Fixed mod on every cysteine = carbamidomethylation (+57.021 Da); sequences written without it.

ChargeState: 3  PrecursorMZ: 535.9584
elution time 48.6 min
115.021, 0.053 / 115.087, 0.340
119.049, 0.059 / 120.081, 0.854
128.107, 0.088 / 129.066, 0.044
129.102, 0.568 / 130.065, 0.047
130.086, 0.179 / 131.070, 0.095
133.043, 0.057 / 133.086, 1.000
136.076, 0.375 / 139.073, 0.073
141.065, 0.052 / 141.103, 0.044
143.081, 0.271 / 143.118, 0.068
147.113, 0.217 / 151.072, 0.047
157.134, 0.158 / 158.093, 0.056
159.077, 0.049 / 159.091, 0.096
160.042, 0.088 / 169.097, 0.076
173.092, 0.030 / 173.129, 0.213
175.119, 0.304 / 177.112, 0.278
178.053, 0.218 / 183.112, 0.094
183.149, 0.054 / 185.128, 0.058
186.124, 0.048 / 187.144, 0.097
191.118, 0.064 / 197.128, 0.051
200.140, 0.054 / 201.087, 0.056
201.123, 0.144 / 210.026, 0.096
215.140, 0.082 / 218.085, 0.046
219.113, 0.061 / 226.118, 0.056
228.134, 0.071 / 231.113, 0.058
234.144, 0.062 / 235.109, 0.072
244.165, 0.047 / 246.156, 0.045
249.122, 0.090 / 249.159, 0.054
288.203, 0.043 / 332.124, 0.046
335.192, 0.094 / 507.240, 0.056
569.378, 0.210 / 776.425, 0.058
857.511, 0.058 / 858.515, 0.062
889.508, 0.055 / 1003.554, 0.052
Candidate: AAEFALNILRGDTSK (prob. 0.99)
PTMs: none; Molecular formula: C70H116N20O23; Calculated mass: 1604.8522 Da; Matched intensity: 33%; Cleavages seen: 8 of 14; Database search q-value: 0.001; Observed mass: 1604.853 Da; Residues the ladder does not order: E3-L6, L9-R10, G11-D12
Fragment annotation: 115.087 is a2 | 120.081 is imm. F | 129.102 is y1-H2O | 130.086 is y1-NH3 | 143.081 is b2 | 147.113 is y1 | 234.144 is y2 | 335.192 is y3 | 507.240 is y5 | 776.425 is y7 | 889.508 is y8 | 1003.554 is y9

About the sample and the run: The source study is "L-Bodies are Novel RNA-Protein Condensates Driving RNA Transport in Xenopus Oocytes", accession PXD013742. Organism of origin: Xenopus laevis. Sample details: material: oocyte lysate, cross-linked, size-exclusion void-volume fractions; time: stage II oocyte. The digest was prepared with trypsin. Instrument for these spectra: Q Exactive.